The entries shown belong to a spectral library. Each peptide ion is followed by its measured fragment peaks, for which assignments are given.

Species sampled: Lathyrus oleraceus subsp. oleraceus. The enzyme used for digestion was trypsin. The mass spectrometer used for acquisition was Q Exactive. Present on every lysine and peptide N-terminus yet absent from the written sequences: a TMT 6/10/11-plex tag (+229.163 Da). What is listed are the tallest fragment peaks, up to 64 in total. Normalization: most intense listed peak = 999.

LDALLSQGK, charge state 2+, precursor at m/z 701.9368
120.0809|33,173.1496|42,175.1563|14,186.1529|73
188.1594|50,229.1665|13,230.1701|723 <tag ion>,249.1232|15
253.2482|999,255.2528|904,257.2615|663,259.2678|537
277.1177|31,300.1554|23,313.2430|23,315.2594|52 <a1>
343.2534|48 <b1>,349.2433|86,351.3114|24,376.2754|144 <y1>
377.2384|119,393.2330|24,421.2268|28,433.2970|72 <y2>
458.2810|257 <b2>,473.3284|351,496.3118|17,501.3228|27 <a3>
524.3080|66,529.3181|185 <b3>,544.3287|22 <y3-NH3>,556.3654|13
561.3560|53 <y3>,568.2970|25,574.3760|43,614.4063|43 <a4>
625.3545|37,629.3965|17,635.4177|16,637.4109|18
642.4025|152 <b4>,648.3873|112 <y4>,653.3494|164,669.3414|46
687.4578|13,696.3495|15,697.3395|73,738.4394|19
755.4864|72 <b5>,761.4722|54 <y5>,766.4329|45,824.5046|20 <b6-H2O>
842.5179|19 <b6>,867.4797|23,874.5556|28 <y6>,945.5953|46 <y7>
1060.6207|34 <y8>,1173.7039|14,1183.6877|18,1230.7319|17
1246.7391|22,1247.7472|87,1339.7992|41,1402.8672|158 <parent>
How sure: 0.99